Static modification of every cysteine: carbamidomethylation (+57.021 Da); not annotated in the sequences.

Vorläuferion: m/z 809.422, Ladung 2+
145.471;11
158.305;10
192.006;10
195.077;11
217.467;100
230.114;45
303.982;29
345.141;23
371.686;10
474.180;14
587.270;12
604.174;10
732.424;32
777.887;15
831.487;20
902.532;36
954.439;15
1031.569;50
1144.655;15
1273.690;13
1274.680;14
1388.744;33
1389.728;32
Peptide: TQDELEAVTNEIKK [99%]
Modified residues: none
Elemental formula: C68H116N18O27
Matched intensity: 52%
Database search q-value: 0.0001
Protein match: Syntaxin-3 (stx3a, B8A651)
Protein positions: 70-83
Precursor neutral mass: 1616.829 Da
Order not fixed by the main ion series: T1-Q2, T9-K14
Identified fragments:
230.114 → b2
345.141 → b3
474.180 → b4
587.270 → b5
732.424 → y6
831.487 → y7
902.532 → y8
1031.569 → y9
1144.655 → y10
1273.690 → y11
1388.744 → y12

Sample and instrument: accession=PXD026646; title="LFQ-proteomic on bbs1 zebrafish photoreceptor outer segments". Taxonomy: Danio rerio. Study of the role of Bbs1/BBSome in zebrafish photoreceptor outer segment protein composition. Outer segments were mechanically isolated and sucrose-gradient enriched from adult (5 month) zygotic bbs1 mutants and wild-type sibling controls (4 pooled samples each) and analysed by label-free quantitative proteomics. Proteolysis: trypsin. Fragment spectra were generated by HCD and measured on Q Exactive HF.